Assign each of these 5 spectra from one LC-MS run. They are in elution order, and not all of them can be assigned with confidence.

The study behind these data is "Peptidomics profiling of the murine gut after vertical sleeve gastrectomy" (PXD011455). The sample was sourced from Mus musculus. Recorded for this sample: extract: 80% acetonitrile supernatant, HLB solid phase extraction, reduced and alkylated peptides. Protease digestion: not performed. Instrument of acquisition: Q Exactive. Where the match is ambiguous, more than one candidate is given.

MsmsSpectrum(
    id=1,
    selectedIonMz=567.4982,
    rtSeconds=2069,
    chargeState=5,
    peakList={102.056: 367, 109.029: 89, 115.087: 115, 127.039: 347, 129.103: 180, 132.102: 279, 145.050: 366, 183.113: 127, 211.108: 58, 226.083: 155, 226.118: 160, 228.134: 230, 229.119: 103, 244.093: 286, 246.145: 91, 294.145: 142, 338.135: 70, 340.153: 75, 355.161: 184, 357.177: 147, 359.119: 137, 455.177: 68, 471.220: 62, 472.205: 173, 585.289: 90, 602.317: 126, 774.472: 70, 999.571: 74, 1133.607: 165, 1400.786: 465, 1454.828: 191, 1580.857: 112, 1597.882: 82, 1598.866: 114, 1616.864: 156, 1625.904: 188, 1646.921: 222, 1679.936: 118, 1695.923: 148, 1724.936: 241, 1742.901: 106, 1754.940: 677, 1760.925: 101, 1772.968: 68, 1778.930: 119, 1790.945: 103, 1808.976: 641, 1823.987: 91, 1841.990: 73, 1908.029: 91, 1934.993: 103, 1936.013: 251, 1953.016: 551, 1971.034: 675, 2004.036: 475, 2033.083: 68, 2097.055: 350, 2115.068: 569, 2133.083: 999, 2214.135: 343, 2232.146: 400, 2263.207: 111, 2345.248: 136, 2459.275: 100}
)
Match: LDIIFNFEKAYFILDEFLLGGEVQ
Est. probability: 0.90
Mods: none
Protein: AP-1 complex subunit sigma-2 (Ap1s2, Q9DB50)
Protein positions: 100-123
Observed mass: 2832.455 Da
Order taken from the database: L1-D2, I3-F7, K9-L18, V23-Q24
Fragment matches: 102.056 immonium E; 211.108 b2-H2O; 226.083 GGE-H2O internal; 228.134 y2-H2O; 229.119 b2; 244.093 GGE internal; 246.145 y2; 357.177 y3-H2O; 471.220 y5-H2O; 472.205 y5-NH3; 585.289 y6-NH3; 602.317 y6; 1823.987 y16-H2O; 1841.990 y16; 1953.016 y17-H2O; 1971.034 y17; 2214.135 b18-H2O; 2232.146 b18; 2345.248 b19; 2459.275 b21

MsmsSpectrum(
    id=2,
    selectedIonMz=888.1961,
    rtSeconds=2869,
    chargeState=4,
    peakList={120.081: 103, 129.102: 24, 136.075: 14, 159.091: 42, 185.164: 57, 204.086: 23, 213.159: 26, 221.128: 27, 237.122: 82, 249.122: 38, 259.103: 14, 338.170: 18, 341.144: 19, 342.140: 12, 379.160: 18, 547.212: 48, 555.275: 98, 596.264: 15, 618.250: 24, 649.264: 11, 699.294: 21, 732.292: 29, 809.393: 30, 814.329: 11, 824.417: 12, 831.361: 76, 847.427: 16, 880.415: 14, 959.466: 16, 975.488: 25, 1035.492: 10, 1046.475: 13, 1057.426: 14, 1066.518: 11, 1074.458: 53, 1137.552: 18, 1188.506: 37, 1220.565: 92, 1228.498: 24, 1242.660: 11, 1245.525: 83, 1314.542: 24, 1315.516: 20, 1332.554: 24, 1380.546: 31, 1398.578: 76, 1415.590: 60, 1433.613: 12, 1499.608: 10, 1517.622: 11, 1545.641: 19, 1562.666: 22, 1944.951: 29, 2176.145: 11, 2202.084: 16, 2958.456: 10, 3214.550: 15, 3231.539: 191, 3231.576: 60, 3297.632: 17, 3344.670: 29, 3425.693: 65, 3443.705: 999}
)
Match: unidentified
Observed mass: 3548.755 Da

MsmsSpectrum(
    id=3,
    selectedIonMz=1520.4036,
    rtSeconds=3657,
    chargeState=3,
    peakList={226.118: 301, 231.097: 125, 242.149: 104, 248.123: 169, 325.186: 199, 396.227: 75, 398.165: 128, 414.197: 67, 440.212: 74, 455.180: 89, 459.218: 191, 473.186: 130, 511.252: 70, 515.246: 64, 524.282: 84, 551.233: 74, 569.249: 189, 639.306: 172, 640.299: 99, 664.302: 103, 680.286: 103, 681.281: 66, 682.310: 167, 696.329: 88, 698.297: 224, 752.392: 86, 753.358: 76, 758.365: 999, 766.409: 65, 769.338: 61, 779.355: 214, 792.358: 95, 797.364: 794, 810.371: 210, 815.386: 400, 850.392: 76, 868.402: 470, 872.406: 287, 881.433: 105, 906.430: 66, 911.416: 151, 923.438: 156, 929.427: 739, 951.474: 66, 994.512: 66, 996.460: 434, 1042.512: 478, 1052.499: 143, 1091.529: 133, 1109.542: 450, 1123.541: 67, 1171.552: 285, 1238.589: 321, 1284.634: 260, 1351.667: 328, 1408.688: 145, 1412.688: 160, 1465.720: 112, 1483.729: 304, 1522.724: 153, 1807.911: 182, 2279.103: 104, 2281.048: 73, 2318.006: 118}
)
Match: no peptide assigned
Observed mass: 4558.189 Da

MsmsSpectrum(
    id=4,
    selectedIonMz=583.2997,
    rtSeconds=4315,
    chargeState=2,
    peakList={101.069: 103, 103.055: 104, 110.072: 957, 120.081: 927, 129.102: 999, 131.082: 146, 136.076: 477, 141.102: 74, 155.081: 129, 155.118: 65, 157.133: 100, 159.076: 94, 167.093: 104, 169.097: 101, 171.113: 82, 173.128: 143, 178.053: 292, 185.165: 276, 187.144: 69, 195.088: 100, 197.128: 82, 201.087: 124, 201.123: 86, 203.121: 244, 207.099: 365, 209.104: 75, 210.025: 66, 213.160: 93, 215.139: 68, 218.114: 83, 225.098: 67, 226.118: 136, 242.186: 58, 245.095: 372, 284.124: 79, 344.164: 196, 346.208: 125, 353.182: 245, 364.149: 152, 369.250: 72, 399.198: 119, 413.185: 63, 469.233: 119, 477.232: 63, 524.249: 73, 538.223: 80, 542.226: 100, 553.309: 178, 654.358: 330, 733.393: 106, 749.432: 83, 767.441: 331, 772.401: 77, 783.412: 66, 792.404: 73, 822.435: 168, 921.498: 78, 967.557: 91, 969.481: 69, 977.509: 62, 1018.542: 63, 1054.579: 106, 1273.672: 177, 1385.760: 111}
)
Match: [+42.0106]-AMVSEFLKQA
Est. probability: 0.80
Observed mass: 1164.585 Da
Fragment matches: 120.081 immonium F; 201.087 y2-NH3; 218.114 y2; 245.095 b2; 344.164 b3; 346.208 y3; 364.149 SEF internal; 413.185 b4-H2O; 477.232 SEFL internal; 542.226 b5-H2O; 822.435 y7; 921.498 y8

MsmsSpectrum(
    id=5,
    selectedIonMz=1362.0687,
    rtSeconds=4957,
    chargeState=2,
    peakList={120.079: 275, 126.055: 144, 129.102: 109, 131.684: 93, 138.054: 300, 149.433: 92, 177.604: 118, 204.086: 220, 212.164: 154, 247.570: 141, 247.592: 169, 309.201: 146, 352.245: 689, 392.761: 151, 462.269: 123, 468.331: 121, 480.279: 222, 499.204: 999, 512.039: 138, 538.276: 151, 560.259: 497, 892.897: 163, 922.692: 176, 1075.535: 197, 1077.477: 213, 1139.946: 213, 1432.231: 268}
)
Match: unidentified
Observed mass: 2722.123 Da